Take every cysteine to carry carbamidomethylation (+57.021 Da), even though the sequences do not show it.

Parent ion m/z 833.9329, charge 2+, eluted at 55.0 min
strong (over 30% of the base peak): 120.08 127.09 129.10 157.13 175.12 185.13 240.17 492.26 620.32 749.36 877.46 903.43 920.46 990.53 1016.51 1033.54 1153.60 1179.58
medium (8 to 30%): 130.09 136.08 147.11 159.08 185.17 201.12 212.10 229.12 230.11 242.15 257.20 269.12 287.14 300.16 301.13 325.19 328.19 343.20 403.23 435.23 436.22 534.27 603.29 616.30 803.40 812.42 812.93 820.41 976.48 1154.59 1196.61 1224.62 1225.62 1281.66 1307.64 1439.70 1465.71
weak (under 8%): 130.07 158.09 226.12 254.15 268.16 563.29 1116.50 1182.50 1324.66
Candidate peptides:
1. ALGTQYLK(carb)EQGPYR | strong, 90%
Modified residues: carbamylation on K8
Mass error: +2.3 ppm
Cleavages seen: 11 of 13
Protein's organism: Dreissena polymorpha
Residues whose order the peaks leave open: A1-L2, P12-Y13
Ions assigned:
136.08 Y immonium
157.13 a2
158.09 y1-NH3
159.08 int. GT
175.12 y1
185.13 b2
212.10 int. TQ-H2O
230.11 int. TQ
242.15 b3
269.12 int. GTQ-H2O
287.14 int. GTQ
325.19 b4-H2O
343.20 b4
435.23 y3
492.26 y4
603.29 y5-NH3
620.32 y5
749.36 y6
903.43 y7-NH3
920.46 y7
1016.51 y8-NH3
1033.54 y8
1179.58 y9-NH3
1196.61 y9
1307.64 y10-NH3
1324.66 y10
1465.71 y12-NH3

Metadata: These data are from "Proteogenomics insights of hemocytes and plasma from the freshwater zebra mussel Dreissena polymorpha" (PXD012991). Organism: Dreissena polymorpha. Digestion was done with trypsin. Which instrument? Q Exactive.